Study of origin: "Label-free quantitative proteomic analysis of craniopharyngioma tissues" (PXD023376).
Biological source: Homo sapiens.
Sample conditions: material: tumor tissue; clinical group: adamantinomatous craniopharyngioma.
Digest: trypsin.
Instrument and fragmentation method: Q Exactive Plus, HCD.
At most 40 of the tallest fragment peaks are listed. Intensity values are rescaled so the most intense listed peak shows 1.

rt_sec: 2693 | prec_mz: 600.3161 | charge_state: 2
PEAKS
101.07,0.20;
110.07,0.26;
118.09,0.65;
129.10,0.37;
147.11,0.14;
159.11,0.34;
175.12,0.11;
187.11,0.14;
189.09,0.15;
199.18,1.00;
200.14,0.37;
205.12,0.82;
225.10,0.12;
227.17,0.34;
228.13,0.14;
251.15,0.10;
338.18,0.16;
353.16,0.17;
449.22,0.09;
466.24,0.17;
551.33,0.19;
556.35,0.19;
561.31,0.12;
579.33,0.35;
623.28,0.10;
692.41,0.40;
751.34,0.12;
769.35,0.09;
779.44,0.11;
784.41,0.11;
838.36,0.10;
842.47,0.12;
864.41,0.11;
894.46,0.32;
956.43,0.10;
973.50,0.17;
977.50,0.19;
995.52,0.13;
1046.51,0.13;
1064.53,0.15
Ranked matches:
1. ILQSHISDTSV 0.99
Formula: C51H86N14O19; Error: -1.4 ppm; Explained intensity: 69%; Bond coverage: 7 of 10; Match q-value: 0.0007; Order not shown by the fragments: Q3-H5
Peak labels:
199.18  a2
205.12  y2
118.09  y1
692.41  b6
579.33  b5
227.17  b2
894.46  b8
110.07  immonium H
101.07  immonium Q
977.50  b9-H2O
551.33  a5
353.16  int(QSH)
466.24  int(LQSH)
338.18  int(SHI)
189.09  int(TS)
1064.53  b10-H2O
187.11  y2-H2O
995.52  b9
561.31  b5-H2O
225.10  int(SH)
779.44  b7
251.15  int(HI)
956.43  y9-NH3